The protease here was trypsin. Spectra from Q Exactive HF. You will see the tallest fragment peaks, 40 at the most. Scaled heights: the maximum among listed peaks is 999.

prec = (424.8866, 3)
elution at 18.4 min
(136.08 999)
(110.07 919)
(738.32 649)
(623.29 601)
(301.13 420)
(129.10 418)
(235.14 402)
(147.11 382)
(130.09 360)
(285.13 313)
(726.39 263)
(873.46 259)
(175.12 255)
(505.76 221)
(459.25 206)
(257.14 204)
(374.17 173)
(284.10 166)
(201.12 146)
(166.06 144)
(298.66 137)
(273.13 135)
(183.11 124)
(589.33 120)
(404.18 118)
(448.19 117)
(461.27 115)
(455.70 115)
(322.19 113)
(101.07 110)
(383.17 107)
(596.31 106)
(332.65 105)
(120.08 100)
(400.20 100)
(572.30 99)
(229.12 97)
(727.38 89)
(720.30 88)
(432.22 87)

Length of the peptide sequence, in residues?
The peptide has 10 residues.

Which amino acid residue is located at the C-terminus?
Residue: lysine (K).

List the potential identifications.
1. VYHFHQNTVK: almost certain

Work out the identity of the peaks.
101.07 = imm(Q) | 110.07 = imm(H) | 120.08 = imm(F) | 129.10 = y1-H2O | 130.09 = y1-NH3 | 136.08 = imm(Y) | 147.11 = y1 | 183.11 = int. TV-H2O | 201.12 = int. TV | 235.14 = a2 | 257.14 = int. HF-CO | 273.13 = int. YH-CO | 285.13 = int. HF | 301.13 = int. YH | 400.20 = b3 | 448.19 = int. YHF | 461.27 = y4 | 505.76 = y8 2+ | 572.30 = y5-NH3 | 589.33 = y5 | 726.39 = y6 | 873.46 = y7

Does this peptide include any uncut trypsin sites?
No.

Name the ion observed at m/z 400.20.
Assignment for m/z 400.20: b3, i.e. the first 3 residues (VYH), charge 1+.

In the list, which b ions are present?
b3.